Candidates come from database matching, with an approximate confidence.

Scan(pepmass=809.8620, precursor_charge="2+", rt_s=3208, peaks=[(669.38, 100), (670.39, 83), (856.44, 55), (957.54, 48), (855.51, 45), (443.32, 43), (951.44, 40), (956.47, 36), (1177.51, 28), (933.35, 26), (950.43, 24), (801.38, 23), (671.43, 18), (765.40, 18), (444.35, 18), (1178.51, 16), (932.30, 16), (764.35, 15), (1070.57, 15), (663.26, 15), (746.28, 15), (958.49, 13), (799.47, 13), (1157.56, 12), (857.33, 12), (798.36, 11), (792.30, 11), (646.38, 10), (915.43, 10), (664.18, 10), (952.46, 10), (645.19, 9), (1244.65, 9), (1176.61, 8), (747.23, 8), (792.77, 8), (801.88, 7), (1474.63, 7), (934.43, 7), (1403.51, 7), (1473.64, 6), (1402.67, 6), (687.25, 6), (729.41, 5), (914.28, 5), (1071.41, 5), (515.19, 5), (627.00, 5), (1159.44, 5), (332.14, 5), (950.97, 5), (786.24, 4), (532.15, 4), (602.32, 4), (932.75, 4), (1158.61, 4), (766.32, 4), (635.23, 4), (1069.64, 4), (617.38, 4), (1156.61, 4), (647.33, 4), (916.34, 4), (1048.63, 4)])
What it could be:
1. MDESSLTGEPEPQAK - very strong
Mods: none
Formula: C66H107N17O28S
Calculated monoisotopic mass: 1617.7192 Da
Precursor error: -6.0 ppm
Matched intensity: 37%
Bond coverage: 7 of 14
Protein: Cation-transporting P-type ATPase N-terminal domain-containing protein (AB1Y20_012742, A0AB34IM98)
Residues: 214-228
Order not shown by the fragments: M1-S4, P10-E11, P12-K15
Ions assigned:
ion	m/z
y4	443.32
b5-18	532.15
a6	635.23
b6-18	645.19
b6	663.26
y6	669.38
b7-18	746.28
b7-18 iso1	747.23
b7	764.35
y7	798.36
y8	855.51
b9-18	932.30
b9	950.43
y9	956.47
y10	1069.64
y11	1156.61
b11-17	1159.44
b11	1176.61

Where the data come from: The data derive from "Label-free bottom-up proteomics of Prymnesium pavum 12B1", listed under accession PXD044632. The sample originates from Prymnesium parvum. Experimental condition: strain: 12B1; material: lyophilized cell pellet; extract: tryptic peptides (urea/SDS lysate). Digest: trypsin. Instrument = Orbitrap Fusion; fragmentation = CID. Fragment tolerance: 0.5 m/z.